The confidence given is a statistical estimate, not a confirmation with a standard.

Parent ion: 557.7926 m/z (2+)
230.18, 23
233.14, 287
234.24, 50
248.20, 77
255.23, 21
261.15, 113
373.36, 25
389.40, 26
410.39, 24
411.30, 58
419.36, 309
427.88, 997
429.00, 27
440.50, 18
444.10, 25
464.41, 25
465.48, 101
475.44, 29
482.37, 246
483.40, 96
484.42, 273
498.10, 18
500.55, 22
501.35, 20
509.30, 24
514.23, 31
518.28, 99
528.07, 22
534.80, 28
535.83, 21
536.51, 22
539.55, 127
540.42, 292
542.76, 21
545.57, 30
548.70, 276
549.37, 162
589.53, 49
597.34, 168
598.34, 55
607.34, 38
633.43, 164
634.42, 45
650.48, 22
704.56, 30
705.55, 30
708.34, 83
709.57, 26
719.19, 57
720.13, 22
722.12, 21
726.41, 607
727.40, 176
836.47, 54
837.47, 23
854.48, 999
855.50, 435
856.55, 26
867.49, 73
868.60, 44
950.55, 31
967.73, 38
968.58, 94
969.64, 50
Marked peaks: 230.18 = y2-H2O+, 233.14 = a2+, 248.20 = y2+, 261.15 = b2+, 389.40 = b3+, 411.30 = y3+, 427.88 = y7++, 482.37 = y4+, 483.40 = y4+ 13C, 484.42 = y8++, 518.28 = b4+, 548.70 = precursor-H2O++, 597.34 = y5+, 598.34 = y5+ 13C, 633.43 = b5+, 634.42 = b5+ 13C, 704.56 = b6+, 708.34 = y6-H2O+, 726.41 = y6+, 727.40 = y6+ 13C, 836.47 = y7-H2O+, 854.48 = y7+, 855.50 = y7+ 13C, 867.49 = b7+, 868.60 = b7+ 13C, 968.58 = b8+, 969.64 = b8+ 13C
Proposed peptide: FIKEDAYTK
Confidence: 0.99
Mods: none
Calculated monoisotopic mass: 1113.5706 Da
Error: +0.0 ppm
Matched intensity: 75%
Residues whose order the peaks leave open: none

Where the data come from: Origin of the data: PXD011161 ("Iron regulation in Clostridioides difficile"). Taxonomy: Clostridioides difficile 050-P50-2011. Recorded for this sample: material: cells (cytoplasmic proteome); genotype: wild type; treatment: high iron; dose: 15 µM iron; time: exponential growth phase; medium: Clostridium difficile minimal medium (CDMM). Enzymatic digestion was performed using trypsin. Instrument: LTQ Orbitrap Elite (fragmentation by CID). Fragments were measured at unit resolution, so match them within 0.5 m/z.